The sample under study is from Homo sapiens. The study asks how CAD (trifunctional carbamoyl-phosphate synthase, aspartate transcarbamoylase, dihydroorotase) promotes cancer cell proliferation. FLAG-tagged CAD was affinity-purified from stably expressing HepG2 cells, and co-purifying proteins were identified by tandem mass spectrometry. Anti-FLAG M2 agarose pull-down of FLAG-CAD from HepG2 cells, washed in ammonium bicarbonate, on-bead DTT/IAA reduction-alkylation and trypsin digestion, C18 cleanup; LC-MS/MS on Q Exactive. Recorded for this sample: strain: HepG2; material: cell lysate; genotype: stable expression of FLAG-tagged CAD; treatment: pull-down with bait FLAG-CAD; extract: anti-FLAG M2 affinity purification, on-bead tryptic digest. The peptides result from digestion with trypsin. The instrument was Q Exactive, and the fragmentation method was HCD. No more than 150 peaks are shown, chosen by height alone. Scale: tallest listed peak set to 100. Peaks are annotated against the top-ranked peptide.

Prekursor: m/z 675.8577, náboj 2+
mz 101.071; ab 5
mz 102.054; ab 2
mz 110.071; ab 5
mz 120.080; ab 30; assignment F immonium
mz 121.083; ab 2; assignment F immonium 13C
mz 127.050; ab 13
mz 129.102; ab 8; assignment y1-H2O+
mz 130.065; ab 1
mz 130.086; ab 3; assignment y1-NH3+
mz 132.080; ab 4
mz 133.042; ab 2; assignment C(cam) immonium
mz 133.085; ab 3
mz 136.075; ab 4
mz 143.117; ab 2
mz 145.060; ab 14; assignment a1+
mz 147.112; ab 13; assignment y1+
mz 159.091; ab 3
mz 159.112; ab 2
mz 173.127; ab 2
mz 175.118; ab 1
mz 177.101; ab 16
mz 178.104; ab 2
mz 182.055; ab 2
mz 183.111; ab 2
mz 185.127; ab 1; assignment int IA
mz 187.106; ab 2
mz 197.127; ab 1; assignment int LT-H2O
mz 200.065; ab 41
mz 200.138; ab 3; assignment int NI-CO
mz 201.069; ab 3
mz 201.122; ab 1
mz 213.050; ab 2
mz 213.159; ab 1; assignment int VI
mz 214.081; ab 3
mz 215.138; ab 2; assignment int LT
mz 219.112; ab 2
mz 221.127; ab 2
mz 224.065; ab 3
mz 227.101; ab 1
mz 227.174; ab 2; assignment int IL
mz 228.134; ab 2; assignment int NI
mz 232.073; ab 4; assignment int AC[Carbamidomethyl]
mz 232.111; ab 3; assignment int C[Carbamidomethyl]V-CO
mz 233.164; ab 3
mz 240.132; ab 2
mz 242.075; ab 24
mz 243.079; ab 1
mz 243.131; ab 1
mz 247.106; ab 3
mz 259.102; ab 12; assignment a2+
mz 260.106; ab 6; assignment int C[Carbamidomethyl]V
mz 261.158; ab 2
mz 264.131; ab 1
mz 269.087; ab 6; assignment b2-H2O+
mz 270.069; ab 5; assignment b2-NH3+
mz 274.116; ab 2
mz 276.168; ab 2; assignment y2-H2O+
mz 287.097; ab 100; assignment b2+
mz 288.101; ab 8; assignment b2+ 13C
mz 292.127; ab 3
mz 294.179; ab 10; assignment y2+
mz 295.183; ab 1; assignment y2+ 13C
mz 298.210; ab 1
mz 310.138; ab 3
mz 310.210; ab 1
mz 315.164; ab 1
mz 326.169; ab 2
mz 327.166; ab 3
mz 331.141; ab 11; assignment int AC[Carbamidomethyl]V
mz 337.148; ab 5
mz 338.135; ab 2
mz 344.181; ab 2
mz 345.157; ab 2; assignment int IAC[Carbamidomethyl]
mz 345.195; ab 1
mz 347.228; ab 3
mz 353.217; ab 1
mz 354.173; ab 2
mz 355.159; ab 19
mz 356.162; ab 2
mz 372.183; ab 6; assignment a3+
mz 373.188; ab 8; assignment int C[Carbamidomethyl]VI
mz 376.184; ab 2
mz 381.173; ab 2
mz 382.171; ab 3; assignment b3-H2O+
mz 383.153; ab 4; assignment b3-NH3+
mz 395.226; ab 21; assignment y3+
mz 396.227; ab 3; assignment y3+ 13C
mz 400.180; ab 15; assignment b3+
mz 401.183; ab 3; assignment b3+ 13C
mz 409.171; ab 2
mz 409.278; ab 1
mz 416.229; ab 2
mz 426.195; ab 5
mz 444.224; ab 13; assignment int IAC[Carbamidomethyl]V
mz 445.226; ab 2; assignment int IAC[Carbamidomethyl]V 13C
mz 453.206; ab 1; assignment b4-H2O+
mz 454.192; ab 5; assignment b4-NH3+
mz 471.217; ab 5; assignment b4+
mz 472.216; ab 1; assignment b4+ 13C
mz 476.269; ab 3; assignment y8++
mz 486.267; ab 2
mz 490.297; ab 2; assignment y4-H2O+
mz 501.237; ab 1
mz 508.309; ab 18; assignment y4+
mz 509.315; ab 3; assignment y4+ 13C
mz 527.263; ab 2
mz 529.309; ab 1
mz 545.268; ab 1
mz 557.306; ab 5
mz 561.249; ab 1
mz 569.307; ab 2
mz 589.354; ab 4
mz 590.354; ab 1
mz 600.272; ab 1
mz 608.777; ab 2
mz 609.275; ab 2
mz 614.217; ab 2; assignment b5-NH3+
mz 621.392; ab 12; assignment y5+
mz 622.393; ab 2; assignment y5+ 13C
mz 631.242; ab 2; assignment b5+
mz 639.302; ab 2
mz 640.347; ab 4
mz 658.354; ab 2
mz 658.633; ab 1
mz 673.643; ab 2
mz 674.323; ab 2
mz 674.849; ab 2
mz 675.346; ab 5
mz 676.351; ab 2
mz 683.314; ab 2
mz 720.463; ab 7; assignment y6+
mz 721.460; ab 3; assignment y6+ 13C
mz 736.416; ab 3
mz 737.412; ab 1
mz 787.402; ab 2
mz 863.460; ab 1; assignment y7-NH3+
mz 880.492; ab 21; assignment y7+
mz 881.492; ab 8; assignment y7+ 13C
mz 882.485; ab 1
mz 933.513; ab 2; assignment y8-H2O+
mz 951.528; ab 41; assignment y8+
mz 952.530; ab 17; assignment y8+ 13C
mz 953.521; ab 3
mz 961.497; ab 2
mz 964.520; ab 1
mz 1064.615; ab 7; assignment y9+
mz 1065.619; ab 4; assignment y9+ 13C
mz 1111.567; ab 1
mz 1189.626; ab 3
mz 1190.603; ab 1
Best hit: D[Carbamidomethyl]NIAC[Carbamidomethyl]VILTFK (confidence 0.40) or [Carbamidomethyl]-DNIAC[Carbamidomethyl]VILTFK (confidence 0.20) or anything else (confidence 0.40)
Observed mass: 1349.701 Da